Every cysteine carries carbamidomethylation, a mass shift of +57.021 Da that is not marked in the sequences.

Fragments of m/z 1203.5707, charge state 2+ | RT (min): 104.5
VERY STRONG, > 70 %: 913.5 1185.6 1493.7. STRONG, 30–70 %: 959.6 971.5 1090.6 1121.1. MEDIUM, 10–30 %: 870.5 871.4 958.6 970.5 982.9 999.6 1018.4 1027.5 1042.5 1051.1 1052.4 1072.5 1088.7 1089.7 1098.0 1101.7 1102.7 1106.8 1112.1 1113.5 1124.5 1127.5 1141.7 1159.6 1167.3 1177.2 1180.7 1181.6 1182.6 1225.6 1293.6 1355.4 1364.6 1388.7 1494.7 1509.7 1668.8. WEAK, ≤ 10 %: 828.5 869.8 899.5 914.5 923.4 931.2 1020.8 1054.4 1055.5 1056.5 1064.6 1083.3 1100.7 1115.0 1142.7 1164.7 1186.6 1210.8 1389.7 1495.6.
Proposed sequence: IQEAPAKPEEAEAEPFTDSSLF 0.99
Mods: none | Chemical formula: C107H160N24O39 | Matched intensity: 30% | Bond coverage: 8 of 21 | Protein: Polypeptide N-acetylgalactosaminyltransferase 18 (GALNT18, Q6P9A2) | Organism: Homo sapiens | Cleavage: one end was not made by the enzyme
Annotation: 1493.7 (b14) | 913.5 (y8) | 1121.1 (b21^2) | 1494.7 (b14 M+1) | 1364.6 (b13) | 1113.5 (y10) | 1293.6 (b12) | 1018.4 (y19^2) | 982.9 (y18^2) | 1042.5 (y9) | 1668.8 (y15) | 914.5 (y8 M+1) | 1164.7 (b11)

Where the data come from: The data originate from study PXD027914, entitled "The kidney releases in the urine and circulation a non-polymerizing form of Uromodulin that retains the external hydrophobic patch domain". Sample: Homo sapiens. Conditions of this sample: method: Orbitrap Fusion Lumos, chymotrypsin digest, CID. Peptides were produced with chymotrypsin as the protease. Fragmentation by CID. Fragment m/z values are accurate only to about 0.5.